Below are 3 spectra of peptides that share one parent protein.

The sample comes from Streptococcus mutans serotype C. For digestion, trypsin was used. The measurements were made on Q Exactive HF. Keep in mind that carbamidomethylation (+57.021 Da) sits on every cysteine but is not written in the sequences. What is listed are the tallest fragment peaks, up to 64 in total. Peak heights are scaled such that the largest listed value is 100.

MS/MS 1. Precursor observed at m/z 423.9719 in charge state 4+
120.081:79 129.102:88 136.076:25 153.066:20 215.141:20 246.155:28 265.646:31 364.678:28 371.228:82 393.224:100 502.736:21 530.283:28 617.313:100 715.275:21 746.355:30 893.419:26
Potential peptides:
#1 KEIISTQFESHFAR (firm)
Annotated peaks:
120.081 79 imm F
129.102 88 ?
136.076 25 ?
153.066 20 ?
215.141 20 ?
246.155 28 y2
265.646 31 y4²⁺
364.678 28 y6-H2O²⁺
371.228 82 b3
393.224 100 y3
502.736 21 y8-NH3²⁺
530.283 28 y4
617.313 100 y5
715.275 21 ?
746.355 30 y6
893.419 26 y7

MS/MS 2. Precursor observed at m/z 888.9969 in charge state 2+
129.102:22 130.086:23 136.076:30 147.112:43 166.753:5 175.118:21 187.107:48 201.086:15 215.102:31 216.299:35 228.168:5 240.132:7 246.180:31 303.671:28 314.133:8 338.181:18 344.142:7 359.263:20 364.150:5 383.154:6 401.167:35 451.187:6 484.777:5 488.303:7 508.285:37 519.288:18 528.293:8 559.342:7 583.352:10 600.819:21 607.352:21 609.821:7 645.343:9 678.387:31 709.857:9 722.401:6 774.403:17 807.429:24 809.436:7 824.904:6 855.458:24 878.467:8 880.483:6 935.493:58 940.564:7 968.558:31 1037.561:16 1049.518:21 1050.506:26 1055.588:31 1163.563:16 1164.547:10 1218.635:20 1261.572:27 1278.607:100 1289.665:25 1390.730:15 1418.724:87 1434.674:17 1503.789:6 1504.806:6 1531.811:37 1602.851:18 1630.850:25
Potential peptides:
#1 RLLAESGQISYAELVK (firm)
Annotated peaks:
129.102 22 y1-H2O
130.086 23 y1-NH3
136.076 30 imm Y
147.112 43 y1
166.753 5 ?
175.118 21 ?
187.107 48 ?
201.086 15 int(AE)
215.102 31 ?
216.299 35 ?
228.168 5 y2-H2O
240.132 7 ?
246.180 31 y2
303.671 28 ?
314.133 8 ?
338.181 18 ?
344.142 7 ?
359.263 20 y3
364.150 5 int(YAE)
383.154 6 ?
401.167 35 ?
451.187 6 ?
484.777 5 b9²⁺
488.303 7 y4
508.285 37 ?
519.288 18 b10-H2O²⁺
528.293 8 b10²⁺
559.342 7 y5
583.352 10 b5
600.819 21 b11-H2O²⁺
607.352 21 ?
609.821 7 b11²⁺
645.343 9 b12²⁺
678.387 31 ?
709.857 9 b13²⁺
722.401 6 y6
774.403 17 ?
807.429 24 b15-NH3²⁺
809.436 7 y7
824.904 6 ?
855.458 24 b8
878.467 8 ?
880.483 6 p-NH3²⁺
935.493 58 ?
940.564 7 ?
968.558 31 b9
1037.561 16 b10-H2O
1049.518 21 ?
1050.506 26 ?
1055.588 31 b10
1163.563 16 ?
1164.547 10 ?
1218.635 20 b11
1261.572 27 ?
1278.607 100 ?
1289.665 25 b12
1390.730 15 a13
1418.724 87 b13
1434.674 17 ?
1503.789 6 ?
1504.806 6 ?
1531.811 37 b14
1602.851 18 y15-H2O
1630.850 25 b15

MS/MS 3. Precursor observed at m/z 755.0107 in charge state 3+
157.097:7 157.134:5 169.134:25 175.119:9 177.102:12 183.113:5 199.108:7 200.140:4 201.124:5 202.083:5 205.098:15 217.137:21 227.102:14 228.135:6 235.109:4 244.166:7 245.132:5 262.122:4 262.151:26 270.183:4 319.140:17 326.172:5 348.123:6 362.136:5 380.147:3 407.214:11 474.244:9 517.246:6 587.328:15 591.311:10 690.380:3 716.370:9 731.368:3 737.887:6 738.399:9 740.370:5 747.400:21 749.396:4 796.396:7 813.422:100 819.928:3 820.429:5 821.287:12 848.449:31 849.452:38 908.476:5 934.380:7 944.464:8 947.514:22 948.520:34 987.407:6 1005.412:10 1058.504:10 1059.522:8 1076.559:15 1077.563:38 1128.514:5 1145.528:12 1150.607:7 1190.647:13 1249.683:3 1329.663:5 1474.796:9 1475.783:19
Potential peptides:
#1 FDQEEGDIALSNMPEINANR (good)
Annotated peaks:
157.097 7 ?
157.134 5 ?
169.134 25 ?
175.119 9 y1
177.102 12 ?
183.113 5 ?
199.108 7 ?
200.140 4 ?
201.124 5 ?
202.083 5 ?
205.098 15 ?
217.137 21 ?
227.102 14 ?
228.135 6 ?
235.109 4 a2
244.166 7 ?
245.132 5 ?
262.122 4 ?
262.151 26 ?
270.183 4 ?
319.140 17 ?
326.172 5 ?
348.123 6 ?
362.136 5 ?
380.147 3 ?
407.214 11 y7²⁺
474.244 9 y4
517.246 6 ?
587.328 15 y5
591.311 10 ?
690.380 3 ?
716.370 9 y6
731.368 3 ?
737.887 6 ?
738.399 9 ?
740.370 5 ?
747.400 21 ?
749.396 4 ?
796.396 7 y7-NH3
813.422 100 y7
819.928 3 ?
820.429 5 ?
821.287 12 b7
848.449 31 ?
849.452 38 ?
908.476 5 ?
934.380 7 b8
944.464 8 y8
947.514 22 ?
948.520 34 ?
987.407 6 b9-H2O
1005.412 10 b9
1058.504 10 y9
1059.522 8 ?
1076.559 15 ?
1077.563 38 ?
1128.514 5 y10-NH3
1145.528 12 y10
1150.607 7 ?
1190.647 13 ?
1249.683 3 ?
1329.663 5 y12
1474.796 9 ?
1475.783 19 ?

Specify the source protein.
Aminopeptidase (IGS65_002615, A0AAX1K4D9).

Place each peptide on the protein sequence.
KEIISTQFESHFAR (113-126), FDQEEGDIALSNMPEINANR (147-166), RLLAESGQISYAELVK (555-570).

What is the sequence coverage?
6% of the protein: 50 of 849 residues.